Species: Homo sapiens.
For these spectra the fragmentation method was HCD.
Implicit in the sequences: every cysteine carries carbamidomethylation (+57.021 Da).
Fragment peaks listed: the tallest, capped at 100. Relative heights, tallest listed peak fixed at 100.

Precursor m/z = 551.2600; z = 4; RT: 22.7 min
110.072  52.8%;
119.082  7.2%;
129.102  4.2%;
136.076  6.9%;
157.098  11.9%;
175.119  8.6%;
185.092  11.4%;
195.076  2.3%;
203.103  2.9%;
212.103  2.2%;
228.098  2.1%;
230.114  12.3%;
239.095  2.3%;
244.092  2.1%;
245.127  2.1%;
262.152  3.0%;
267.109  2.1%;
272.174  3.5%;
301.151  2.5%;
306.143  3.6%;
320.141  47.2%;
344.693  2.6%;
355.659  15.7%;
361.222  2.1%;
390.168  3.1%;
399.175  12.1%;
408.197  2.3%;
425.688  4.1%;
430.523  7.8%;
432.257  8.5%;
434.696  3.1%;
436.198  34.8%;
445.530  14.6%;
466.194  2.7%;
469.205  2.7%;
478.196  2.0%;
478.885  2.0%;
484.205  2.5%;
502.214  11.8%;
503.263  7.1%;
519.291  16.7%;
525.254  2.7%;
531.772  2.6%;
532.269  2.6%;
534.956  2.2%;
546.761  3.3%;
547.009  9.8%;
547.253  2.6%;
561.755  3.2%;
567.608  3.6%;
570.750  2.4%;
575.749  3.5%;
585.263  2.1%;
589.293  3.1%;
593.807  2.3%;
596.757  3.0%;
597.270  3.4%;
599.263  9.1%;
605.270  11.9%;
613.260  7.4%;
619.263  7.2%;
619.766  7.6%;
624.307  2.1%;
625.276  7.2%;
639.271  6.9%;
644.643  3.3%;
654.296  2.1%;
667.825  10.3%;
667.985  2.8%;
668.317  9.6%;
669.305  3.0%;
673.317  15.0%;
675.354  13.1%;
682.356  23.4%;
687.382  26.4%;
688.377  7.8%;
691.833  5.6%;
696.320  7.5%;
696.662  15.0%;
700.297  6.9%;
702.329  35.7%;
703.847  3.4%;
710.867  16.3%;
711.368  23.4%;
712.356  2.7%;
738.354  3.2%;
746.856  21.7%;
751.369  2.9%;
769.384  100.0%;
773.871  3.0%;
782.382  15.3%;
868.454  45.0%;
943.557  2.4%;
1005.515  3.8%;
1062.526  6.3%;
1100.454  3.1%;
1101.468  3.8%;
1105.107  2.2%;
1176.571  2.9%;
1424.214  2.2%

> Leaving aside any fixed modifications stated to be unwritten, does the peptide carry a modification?
No, none.

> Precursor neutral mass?
Mass (neutral) 2201.011 Da, computed as (m/z − 1.00728) × 4.

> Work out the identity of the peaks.
110.07 [imm(H)]; 136.08 [imm(Y)]; 157.10 [a2]; 175.12 [y1]; 185.09 [b2]; 212.10 [internal ASA-H2O]; 230.11 [internal ASA]; 245.13 [y2-NH3]; 262.15 [y2]; 267.11 [internal EH]; 320.14 [b6++]; 355.66 [b7++]; 361.22 [y3]; 390.17 [b8-H2O++]; 399.18 [b8++]; 408.20 [internal NGHV]; 425.69 [b9-H2O++]; 432.26 [y4]; 434.70 [b9++]; 445.53 [b14+++]; 469.21 [b10-H2O++]; 484.21 [b5-H2O]; 502.21 [b5]; 503.26 [y9++]; 519.29 [y5]; 531.77 [y10++]; 532.27 [y10++ isotope]; 546.76 [precursor-H2O++++]; 547.01 [precursor-NH3++++]; 567.61 [y17+++]; 570.75 [b12++]; 599.26 [b13++]; 624.31 [y12++]; 639.27 [b6]; 667.83 [y13++]; 673.32 [y20+++]; 682.36 [y6]; 702.33 [y21+++]; 738.35 [y15-NH3++]; 746.86 [y15++]; 751.37 [y7-H2O]; 769.38 [y7]; 773.87 [y16-NH3++]; 782.38 [y16++]; 868.45 [y8]; 1005.52 [y9]; 1062.53 [y10]; 1176.57 [y11]

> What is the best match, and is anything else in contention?
PSSTEHASASANGHVSYSAVSR - firm, 99%

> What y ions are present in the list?
y1, y2, y3, y4, y5, y6, y7, y8, y9, y10, y11, y12, y13, y15, y16, y17, y20 and y21.

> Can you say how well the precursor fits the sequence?
The mass error is +0.5 ppm, as the calculated m/z is 551.2597.